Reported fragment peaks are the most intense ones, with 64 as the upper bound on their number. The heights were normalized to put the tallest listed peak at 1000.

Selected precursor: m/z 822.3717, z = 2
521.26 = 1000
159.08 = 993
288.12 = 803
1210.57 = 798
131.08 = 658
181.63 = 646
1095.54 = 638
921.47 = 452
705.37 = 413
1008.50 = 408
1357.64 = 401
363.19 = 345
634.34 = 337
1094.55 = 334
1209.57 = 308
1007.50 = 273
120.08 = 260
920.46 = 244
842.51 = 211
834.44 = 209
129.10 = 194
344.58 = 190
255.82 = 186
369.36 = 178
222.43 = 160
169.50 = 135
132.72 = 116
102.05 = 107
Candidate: SAEFDSSSQAISASEK, 0.99
Calculated monoisotopic mass: 1642.7322 Da; Bonds covered: 10 of 15; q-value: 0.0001; Order not fixed by the main ion series: S1-A2, S8-Q9, S12-A13, S14-K16
Peak annotations: y5 521.26 | b2 159.08 | b3 288.12 | a2 131.08 | y7 705.37 | y3 363.19 | y6 634.34 | y11 1094.55 | y12 1209.57 | y10 1007.50 | immonium F 120.08 | y9 920.46 | y1-18 129.10 | immonium E 102.05

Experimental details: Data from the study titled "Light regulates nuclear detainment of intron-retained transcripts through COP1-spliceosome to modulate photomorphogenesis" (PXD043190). The sample originates from Arabidopsis thaliana. Experimental condition: genotype: DCS1 overexpression (YFP tag); treatment: immunoprecipitation bait DCS1 (YFP tag). Proteins were cut into peptides with trypsin. Spectra were acquired by HCD fragmentation; the instrument was Orbitrap Fusion.